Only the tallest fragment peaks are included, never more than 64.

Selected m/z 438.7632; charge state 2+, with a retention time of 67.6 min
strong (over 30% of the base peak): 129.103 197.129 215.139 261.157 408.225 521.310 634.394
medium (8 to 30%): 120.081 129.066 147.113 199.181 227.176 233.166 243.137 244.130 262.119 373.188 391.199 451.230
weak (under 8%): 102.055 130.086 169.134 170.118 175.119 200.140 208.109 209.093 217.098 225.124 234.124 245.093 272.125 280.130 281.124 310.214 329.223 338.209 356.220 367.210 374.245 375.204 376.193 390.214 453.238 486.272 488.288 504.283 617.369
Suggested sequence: EIIIFNK - 0.99
Mods: none
Chemical formula: C42H69N9O11
Calculated monoisotopic mass: 875.5117 Da
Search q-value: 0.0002
From protein: Dynein regulatory complex subunit 4 (g.20237, A0A1B6FRT5)
Location: 18-24
Precursor neutral mass: 875.512 Da
Stretches of unproven order: none
Peak labels: a1 = 102.055; imm. F = 120.081; y1-18 = 129.103; y1-17 = 130.086; y1 = 147.113; int(II-28) = 199.181; a2 = 215.139; b2-18 = 225.124; int(II) = 227.176; int(FN-28) = 234.124; b2 = 243.137; y2-17 = 244.130; y2 = 261.157; int(FN) = 262.119; b3-18 = 338.209; b3 = 356.220; y6^2 = 374.245; int(IFN) = 375.204; y3-18 = 390.214; y3-17 = 391.199; y3 = 408.225; int(IIFN) = 488.288; y4-17 = 504.283; y4 = 521.310; y5-17 = 617.369; y5 = 634.394

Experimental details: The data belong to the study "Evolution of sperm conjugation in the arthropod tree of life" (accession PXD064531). Experimental condition: organism: Cuerna striata; material: spermatostyles (pooled from several males); extract: SDS-PAGE gel slice, in-gel tryptic digest; fraction: gel slice 3. Enzyme used for proteolysis: trypsin. Measured on Orbitrap Fusion Lumos.